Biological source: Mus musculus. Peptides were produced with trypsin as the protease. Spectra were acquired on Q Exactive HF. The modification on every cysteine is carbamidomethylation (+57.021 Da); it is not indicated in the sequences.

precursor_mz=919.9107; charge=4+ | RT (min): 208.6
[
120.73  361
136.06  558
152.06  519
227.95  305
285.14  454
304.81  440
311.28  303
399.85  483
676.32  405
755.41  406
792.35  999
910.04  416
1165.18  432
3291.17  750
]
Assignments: 792.35 -> y7, 285.14 -> b2, 676.32 -> b11++
Likeliest peptide: FHSLCDKYSNVVFLEVDVDDCQDVAADCEVK (low)
Measured neutral mass: 3675.614 Da